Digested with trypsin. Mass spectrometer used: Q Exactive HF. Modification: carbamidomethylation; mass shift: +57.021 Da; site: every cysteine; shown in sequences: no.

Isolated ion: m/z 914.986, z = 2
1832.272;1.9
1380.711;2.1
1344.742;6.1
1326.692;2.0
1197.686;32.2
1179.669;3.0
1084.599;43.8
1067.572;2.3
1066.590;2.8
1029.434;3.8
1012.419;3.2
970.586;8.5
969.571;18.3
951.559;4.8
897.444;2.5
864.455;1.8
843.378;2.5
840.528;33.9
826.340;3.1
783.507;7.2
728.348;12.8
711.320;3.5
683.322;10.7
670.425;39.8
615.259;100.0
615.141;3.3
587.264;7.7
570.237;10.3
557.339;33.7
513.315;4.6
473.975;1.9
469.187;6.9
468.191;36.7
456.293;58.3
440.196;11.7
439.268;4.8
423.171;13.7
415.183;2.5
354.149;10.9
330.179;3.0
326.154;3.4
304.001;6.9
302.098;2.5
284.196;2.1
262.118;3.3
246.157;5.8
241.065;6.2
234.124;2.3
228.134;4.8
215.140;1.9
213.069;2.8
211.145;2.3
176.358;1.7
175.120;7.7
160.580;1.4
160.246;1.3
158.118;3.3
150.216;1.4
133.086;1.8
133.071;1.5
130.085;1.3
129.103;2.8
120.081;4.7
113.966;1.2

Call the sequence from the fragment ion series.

The precursor sits at m/z 914.986 with charge 2+, so the neutral mass is 1827.957 Da.

The y-ion series, read from the C-terminus, with a start of 19.018 (water plus a proton):
y1 175.120: +156.102 = R
y2 246.157: +71.037 = A
y4 456.293: +210.136 = possibly L/I + P
y5 557.339: +101.046 = T
y6 670.425: +113.086 = L/I
y7 783.507: +113.082 = L/I
y8 840.528: +57.021 = G
y9 969.571: +129.043 = E
y10 1084.599: +115.028 = D
y11 1197.686: +113.087 = L/I
y12 1344.742: +147.056 = F
End of the y ladder to MH+: 484.22 = a stretch of undetermined residues

These steps get as far as [gap 484.22]FLDEGLLT[gap 210.136]AR, leaving the gaps open. L stands for leucine or isoleucine, which have the same mass.

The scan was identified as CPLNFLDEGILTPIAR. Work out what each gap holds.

The gap of 484.22 is C[Carbamidomethyl]PLN, calculated 484.210.
The gap of 210.136 is PI, calculated 210.137.
The peptide's calculated mass is 1827.955 Da.

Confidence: confident
Marked peaks: 120.081 [immonium F], 175.120 [y1], 211.145 [internal PL], 215.140 [internal LT], 228.134 [internal LN], 234.124 [internal NF-CO], 246.157 [y2], 262.118 [internal NF], 284.196 [internal GIL], 302.098 [internal DEG], 415.183 [internal LDEG], 439.268 [y4-NH3], 456.293 [y4], 468.191 [b4-NH3], 557.339 [y5], 615.259 [b5-NH3], 670.425 [y6], 728.348 [b6-NH3], 783.507 [y7], 840.528 [y8], 843.378 [b7-NH3], 951.559 [y9-H2O], 969.571 [y9], 1029.434 [b9-NH3], 1066.590 [y10-H2O], 1067.572 [y10-NH3], 1084.599 [y10], 1179.669 [y11-H2O], 1197.686 [y11], 1344.742 [y12]